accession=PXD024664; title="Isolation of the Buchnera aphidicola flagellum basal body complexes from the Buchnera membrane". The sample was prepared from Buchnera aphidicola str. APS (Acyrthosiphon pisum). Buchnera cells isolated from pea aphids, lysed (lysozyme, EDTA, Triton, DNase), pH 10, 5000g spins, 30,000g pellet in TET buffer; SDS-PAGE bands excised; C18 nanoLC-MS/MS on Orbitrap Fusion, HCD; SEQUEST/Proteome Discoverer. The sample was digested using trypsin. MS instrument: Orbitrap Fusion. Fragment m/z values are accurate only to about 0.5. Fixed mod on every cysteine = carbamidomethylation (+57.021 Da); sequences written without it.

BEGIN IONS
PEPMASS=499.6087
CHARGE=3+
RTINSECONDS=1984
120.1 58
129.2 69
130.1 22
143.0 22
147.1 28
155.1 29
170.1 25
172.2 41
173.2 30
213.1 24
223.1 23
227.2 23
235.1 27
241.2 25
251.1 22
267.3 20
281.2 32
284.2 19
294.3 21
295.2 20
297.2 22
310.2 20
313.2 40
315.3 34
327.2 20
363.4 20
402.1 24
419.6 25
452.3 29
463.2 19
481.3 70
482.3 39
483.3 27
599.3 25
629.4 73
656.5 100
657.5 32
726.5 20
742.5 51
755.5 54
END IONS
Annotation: 147.1 y1, 294.3 y2, 452.3 y4, 599.3 y5, 656.5 y6, 755.5 y7, 315.3 b3, 402.1 b4, 251.1 b5++, 629.4 b6, 742.5 b7, 129.2 y1-H2O, 297.2 b3-H2O, 120.1 imm F, 657.5 y6 isotope
Likeliest peptide: KGESVQIVGFGTFK
Confidence: 0.99
Formula: C69H109N17O20; Theoretical neutral mass: 1495.8035 Da; Intensity explained: 49%; Observed mass: 1495.804 Da; Residues the ladder does not order: K1-E3, G11-T12